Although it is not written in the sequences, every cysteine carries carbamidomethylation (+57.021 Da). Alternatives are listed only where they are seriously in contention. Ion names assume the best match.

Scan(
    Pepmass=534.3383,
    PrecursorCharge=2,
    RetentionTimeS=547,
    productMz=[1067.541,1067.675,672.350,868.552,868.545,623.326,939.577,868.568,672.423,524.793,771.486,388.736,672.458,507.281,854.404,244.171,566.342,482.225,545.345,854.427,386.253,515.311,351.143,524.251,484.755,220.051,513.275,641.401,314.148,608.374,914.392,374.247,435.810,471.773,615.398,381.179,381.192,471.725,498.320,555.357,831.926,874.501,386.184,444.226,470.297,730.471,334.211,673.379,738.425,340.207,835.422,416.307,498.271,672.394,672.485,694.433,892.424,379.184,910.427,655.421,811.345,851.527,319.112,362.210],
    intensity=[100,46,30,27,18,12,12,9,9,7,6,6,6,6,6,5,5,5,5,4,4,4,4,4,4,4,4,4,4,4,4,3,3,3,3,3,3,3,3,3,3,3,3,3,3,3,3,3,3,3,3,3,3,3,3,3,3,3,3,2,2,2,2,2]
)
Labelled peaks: 386.253 -> y7^2; 416.307 -> y3; 470.297 -> y9^2; 615.398 -> y5; 672.423 -> y6; 771.486 -> y7; 851.527 -> y8-NH3; 868.545 -> y8; 939.577 -> y9; 1067.675 -> prec
Proposed peptides:
- KAPVGAQIKR (fairly high, 90%)
PTMs: none
Calculated mass: 1066.6611 Da
Precursor error: +0.9 ppm
Protein: Transcription initiation factor IIE subunit beta (At4g20330, A0A178UVI2)
Position in protein: 71-80
Taxon: Arabidopsis thaliana
Observed mass: 1066.662 Da
Residues whose order the peaks leave open: A6-Q7, I8-R10

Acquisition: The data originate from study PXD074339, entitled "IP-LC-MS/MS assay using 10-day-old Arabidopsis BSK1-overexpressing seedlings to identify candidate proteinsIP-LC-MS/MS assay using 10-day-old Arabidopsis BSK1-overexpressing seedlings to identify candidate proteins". Sample source (organism): Arabidopsis thaliana. Experimental condition: material: seedlings; time: 10 days; extract: anti-GFP immunoprecipitation. Proteins were subjected to digestion with trypsin. Fragmentation by CID; spectra measured on timsTOF Pro.